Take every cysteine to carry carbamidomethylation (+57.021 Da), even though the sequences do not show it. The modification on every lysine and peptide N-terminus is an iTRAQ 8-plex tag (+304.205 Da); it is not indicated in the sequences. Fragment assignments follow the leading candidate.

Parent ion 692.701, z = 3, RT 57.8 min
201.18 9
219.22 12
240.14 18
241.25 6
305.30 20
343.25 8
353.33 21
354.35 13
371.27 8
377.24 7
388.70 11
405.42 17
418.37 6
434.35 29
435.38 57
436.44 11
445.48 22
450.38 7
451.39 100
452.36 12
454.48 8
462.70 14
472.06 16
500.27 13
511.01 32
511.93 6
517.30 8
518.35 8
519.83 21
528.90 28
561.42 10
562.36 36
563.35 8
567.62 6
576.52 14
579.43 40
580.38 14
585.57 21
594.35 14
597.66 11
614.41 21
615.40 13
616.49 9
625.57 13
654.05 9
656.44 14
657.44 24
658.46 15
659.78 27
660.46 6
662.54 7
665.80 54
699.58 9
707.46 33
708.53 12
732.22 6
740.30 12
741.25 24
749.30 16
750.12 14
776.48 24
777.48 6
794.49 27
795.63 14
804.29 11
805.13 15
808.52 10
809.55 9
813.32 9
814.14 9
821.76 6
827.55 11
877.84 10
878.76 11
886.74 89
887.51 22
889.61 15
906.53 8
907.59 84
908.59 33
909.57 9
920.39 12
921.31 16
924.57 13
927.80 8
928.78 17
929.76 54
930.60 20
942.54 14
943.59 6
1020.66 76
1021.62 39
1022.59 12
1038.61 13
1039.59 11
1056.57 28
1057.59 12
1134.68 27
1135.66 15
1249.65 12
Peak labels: 434.35 b1, 451.39 y1, 452.36 y1 iso1, 511.01 b6++, 528.90 y6++, 561.42 y2-H2O, 579.43 y2, 580.38 y2 iso1, 585.57 y7++, 594.35 b2, 625.57 b8++, 662.54 y3-H2O, 707.46 b3, 708.53 b3 iso1, 776.48 b4-H2O, 777.48 b4-H2O iso1, 794.49 b4, 795.63 b4 iso1, 827.55 y4, 907.59 b5, 908.59 b5 iso1, 924.57 y5-H2O, 942.54 y5, 943.59 y5 iso1, 1020.66 b6, 1021.62 b6 iso1, 1056.57 y6, 1057.59 y6 iso1, 1134.68 b7, 1135.66 b7 iso1, 1249.65 b8
Ranked matches:
  ECLSLLNDM[Oxidation]TQK: 99%
Modifications: oxidation on M9
Formula: C73[13C]14H150N22[15N]2O29S2
Theoretical neutral mass: 2075.0852 Da
Matched intensity: 43%
Protein match: Nucleoporin NDC1 (Ndc1, Q6AXN4)
Location: 369-380

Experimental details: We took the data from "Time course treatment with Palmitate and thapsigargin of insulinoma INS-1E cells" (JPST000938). Taxon: Rattus rattus. The protein sample was treated with trypsin for digestion. Tandem mass spectra were obtained on LTQ Orbitrap Velos by means of CID fragmentation. Low-resolution MS/MS; allow 0.5 m/z on fragment masses.